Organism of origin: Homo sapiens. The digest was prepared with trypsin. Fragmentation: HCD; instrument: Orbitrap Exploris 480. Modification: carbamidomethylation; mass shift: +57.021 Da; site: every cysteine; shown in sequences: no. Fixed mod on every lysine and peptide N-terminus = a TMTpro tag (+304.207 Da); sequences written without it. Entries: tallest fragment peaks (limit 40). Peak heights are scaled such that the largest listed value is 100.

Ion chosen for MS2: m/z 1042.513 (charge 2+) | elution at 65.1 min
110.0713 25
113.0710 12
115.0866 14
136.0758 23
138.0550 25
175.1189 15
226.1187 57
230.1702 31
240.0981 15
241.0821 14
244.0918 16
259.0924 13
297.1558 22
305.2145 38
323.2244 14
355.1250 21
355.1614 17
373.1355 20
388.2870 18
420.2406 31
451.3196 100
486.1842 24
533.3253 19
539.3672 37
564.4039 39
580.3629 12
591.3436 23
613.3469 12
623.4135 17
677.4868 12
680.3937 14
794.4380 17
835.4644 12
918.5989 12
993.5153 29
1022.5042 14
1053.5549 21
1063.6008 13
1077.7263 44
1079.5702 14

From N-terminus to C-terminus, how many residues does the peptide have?
It has 12 residues.

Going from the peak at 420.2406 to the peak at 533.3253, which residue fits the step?
Difference 113.0847, in line with leucine or isoleucine (L/I) (residue mass 113.0841).

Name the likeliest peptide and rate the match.
DLFNGLDS[Phospho]EEEK (confidence 0.99)

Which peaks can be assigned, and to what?
451.3196 y1 | 305.2145 tag ion | 420.2406 b1 | 993.5153 prec-98(2+) | 533.3253 b2 | 794.4380 b4 | 1022.5042 y6-98 | 680.3937 b3 | 1079.5702 b7 | 580.3629 y2

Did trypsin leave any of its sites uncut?
Missed sites: 0.